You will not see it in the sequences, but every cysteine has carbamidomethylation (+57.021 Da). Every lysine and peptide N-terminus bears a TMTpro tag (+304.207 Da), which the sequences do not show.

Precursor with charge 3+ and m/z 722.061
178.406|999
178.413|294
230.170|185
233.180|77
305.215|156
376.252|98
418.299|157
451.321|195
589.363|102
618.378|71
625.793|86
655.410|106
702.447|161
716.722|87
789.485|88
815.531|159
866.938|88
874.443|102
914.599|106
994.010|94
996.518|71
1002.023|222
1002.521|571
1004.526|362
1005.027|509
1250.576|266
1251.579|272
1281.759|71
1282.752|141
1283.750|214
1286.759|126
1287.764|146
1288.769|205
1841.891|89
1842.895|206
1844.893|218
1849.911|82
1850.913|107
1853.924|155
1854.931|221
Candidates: {"IGNLLVPNENYCK with a sodium ion in place of a proton (+21.982 Da); the site is not settled": 0.90}
Organism: Homo sapiens
Peak identities: 305.215 cleaved tag; 418.299 b1; 451.321 y1; 589.363 b3; 625.793 y7++; 702.447 b4; 815.531 b5; 914.599 b6; 1250.576 y7; 1251.579 y7 13C

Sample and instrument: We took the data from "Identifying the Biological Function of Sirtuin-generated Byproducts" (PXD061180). This sample is of Homo sapiens origin. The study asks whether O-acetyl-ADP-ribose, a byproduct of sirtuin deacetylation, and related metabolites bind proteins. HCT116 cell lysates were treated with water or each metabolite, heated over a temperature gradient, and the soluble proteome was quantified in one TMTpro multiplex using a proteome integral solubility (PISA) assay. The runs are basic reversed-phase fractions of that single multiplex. Experimental condition: strain: HCT116; material: cell lysate; extract: soluble fraction after 48-58 °C heat gradient; multiplexed treatments: water control, O-acetyl-ADP-ribose, ADP-ribose, nicotinamide, NAD, AMP (1 mM each). The peptides result from digestion with trypsin. The peptide ions were fragmented by HCD; the mass spectrometer was Orbitrap Fusion Lumos.